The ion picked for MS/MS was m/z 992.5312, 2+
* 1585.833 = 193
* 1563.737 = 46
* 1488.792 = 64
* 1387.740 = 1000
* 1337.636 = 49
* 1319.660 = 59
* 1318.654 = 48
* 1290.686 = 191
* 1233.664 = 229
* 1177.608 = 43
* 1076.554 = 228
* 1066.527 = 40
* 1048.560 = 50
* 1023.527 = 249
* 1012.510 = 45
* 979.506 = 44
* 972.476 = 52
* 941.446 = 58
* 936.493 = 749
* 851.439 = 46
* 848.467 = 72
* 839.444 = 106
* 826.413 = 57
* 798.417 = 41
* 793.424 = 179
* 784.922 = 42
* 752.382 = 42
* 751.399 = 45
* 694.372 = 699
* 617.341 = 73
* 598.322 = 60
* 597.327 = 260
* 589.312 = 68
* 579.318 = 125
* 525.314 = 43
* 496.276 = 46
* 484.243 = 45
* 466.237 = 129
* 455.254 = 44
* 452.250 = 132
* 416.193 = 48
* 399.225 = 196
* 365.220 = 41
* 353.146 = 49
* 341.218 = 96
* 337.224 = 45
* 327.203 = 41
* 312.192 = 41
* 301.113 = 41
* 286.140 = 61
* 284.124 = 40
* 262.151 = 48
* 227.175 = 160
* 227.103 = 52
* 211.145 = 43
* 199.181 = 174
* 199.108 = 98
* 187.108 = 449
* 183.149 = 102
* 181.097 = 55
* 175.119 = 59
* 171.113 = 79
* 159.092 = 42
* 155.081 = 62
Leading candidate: LLGDPTPGPLSPPYLGFSR (prob. 0.99)
Error: +0.6 ppm | Bond coverage: 13 of 18 | From protein: Outer membrane assembly lipoprotein YfiO (EHO51_12180, A0A3G8M7Z8)
Matched peaks:
* 1387.740 = y13
* 936.493 = y8
* 694.372 = b7
* 597.327 = b6
* 1023.527 = y9
* 1233.664 = y11
* 399.225 = b4
* 1585.833 = y15
* 1290.686 = y12
* 793.424 = y15 2+
* 199.181 = a2
* 227.175 = b2
* 452.250 = internal PGPLS
* 466.237 = y4
* 579.318 = y5
* 839.444 = y7
* 183.149 = internal PL-CO
* 199.108 = internal PT
* 171.113 = internal LG
* 617.341 = y11 2+
* 1488.792 = y14
* 155.081 = internal PG
* 286.140 = internal LGD
* 175.119 = y1
* 181.097 = internal PT-H2O
* 1048.560 = b11
* 262.151 = y2
* 496.276 = b5
* 751.399 = b8
* 211.145 = internal PL
* 365.220 = internal PGPL

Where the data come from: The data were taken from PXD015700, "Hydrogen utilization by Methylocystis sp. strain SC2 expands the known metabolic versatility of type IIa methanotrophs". organism=Methylocystis hydrogenophila. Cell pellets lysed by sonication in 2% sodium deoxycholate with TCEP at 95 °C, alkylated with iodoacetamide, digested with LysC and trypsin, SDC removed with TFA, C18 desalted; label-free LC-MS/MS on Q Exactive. Recorded for this sample: strain: SC2; material: cells. The protease here was trypsin. Acquisition was done on Q Exactive.